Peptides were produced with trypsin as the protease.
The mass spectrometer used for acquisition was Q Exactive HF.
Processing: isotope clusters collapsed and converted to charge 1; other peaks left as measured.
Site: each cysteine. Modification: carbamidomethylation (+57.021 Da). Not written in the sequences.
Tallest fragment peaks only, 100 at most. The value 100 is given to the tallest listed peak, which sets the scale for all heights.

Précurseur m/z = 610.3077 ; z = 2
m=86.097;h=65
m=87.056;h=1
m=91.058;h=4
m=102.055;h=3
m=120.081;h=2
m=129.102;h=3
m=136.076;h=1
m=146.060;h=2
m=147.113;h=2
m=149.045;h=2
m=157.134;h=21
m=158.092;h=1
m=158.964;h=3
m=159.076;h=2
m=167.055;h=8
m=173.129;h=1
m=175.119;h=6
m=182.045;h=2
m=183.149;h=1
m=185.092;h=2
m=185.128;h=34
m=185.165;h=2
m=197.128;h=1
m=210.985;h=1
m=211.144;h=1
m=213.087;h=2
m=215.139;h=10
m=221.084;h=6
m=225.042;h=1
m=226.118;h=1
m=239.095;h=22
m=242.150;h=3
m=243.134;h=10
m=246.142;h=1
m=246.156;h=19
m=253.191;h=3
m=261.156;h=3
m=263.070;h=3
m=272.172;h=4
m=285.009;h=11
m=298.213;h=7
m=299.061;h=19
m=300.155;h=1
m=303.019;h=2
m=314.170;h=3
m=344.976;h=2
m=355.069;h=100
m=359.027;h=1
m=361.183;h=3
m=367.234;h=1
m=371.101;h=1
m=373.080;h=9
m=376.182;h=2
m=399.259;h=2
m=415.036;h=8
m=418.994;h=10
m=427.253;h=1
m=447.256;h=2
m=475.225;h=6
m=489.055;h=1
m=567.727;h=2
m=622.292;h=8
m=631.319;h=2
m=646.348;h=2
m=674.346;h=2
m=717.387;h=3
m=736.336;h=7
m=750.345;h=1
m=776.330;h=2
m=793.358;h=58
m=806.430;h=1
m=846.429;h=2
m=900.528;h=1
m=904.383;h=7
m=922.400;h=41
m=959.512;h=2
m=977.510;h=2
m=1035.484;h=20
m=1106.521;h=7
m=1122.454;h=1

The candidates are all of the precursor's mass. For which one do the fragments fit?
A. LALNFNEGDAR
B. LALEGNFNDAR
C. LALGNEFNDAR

B

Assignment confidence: near certain
Assignments:
mz,ion
86.097,Imm-L/I
793.358,y7
922.400,y8
185.128,b2
157.134,a2
1035.484,y9
246.156,y2
215.139,internal-LE-CO
243.134,internal-LE
622.292,y5
298.213,b3
736.336,y6
1106.521,y10
904.383,y8-H2O
175.119,y1
475.225,y4
102.055,Imm-E
361.183,y3
314.170,internal-ALE
776.330,y7-NH3
120.081,Imm-F
399.259,a4
300.155,internal-LEG
427.253,b4
87.056,Imm-N
158.092,y1-NH3